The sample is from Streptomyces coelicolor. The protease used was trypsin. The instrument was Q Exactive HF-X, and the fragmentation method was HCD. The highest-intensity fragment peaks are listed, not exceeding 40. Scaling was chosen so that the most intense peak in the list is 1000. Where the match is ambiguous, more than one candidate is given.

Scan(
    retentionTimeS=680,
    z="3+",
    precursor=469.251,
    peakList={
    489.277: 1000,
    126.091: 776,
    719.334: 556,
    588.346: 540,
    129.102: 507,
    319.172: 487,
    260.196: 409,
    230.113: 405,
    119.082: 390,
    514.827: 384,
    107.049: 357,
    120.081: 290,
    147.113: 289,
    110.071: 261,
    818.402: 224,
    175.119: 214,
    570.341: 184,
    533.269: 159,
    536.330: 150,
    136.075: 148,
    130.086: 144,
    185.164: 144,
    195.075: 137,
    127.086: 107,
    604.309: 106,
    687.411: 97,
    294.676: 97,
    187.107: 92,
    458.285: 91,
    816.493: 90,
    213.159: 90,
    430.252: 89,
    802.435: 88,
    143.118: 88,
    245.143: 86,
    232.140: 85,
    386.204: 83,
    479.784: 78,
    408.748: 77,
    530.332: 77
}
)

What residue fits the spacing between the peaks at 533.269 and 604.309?
Gap 71.040: alanine (A), residue mass 71.037.

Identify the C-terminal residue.
R (arginine).

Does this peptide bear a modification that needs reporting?
Affirmative: acetylation on K10.

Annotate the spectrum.
175.119 y1, 232.140 y2, 319.172 y3, 489.277 y4, 245.143 y4++, 588.346 y5, 294.676 y5++, 687.411 y6, 802.435 y7, 386.204 b4, 533.269 b5, 604.309 b6, 719.334 b7, 818.402 b8, 570.341 y5-H2O, 120.081 b3-H2O++, 126.091 imm. K(ac)-NH3, 143.118 imm. K(ac)

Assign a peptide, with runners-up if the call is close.
KAGEFADVVK[Acetyl]SGR - 0.99

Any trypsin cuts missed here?
The chain stayed uncut after K1, which makes 1.